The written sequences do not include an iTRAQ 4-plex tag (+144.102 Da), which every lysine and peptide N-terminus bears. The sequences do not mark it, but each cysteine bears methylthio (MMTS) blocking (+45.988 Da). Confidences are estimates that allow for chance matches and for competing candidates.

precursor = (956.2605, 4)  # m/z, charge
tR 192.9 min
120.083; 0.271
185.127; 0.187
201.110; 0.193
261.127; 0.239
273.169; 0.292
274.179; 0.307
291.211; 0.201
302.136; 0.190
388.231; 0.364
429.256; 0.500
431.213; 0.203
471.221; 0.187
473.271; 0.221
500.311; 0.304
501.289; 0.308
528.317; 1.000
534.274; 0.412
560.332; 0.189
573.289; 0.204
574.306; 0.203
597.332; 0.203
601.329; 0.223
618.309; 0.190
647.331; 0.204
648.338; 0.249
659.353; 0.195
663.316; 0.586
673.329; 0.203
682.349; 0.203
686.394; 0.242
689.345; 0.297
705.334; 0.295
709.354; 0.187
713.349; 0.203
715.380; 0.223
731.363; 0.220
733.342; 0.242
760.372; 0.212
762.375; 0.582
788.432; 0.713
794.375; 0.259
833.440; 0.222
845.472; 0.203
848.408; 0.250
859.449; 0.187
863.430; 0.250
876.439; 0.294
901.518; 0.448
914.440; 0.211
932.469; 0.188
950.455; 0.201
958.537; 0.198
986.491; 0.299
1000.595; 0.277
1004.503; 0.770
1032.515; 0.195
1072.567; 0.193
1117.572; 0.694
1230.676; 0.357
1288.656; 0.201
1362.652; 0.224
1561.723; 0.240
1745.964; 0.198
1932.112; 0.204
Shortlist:
- QVGVPYIVVFLNKADMVDDAELLELVEMEVR | fairly high
Modifications: only the fixed ones | Theoretical neutral mass: 3821.0239 Da | Mass error: -2.9 ppm | Explained intensity: 44% | Cleavages seen: 14 of 30 | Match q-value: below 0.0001 | From protein: Elongation factor Tu (tuf, A0A179BLI9) | Location: 125-155 | Protein's organism: Acidithiobacillus ferrooxidans | Order taken from the database: V2-G3, P5-Y6, V9-F10, L11-D15, M16-E21, E24-L25, M28-R31
Fragment ions:
imm. F 120.083
b1 273.169
b3 429.256
internal VPYI 473.271
b4 528.317
y4 534.274
y5 663.316
y6 762.375
b6 788.432
y21^3 859.449
b7 901.518
y8-18 986.491
b8 1000.595
y8 1004.503
y9 1117.572
y10 1230.676
y21^2 1288.656
b15 1932.112

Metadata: This one is from Acidithiobacillus ferrooxidans ATCC 53993. The sample: strain: ATCC 53993; material: cells; itraq mix: control (114), adapted to 100 mM CdSO4 (115), 60 min shock in 75 mM CdSO4 (116). Cleaved with trypsin. The experiment used TripleTOF 5600 as its mass spectrometer.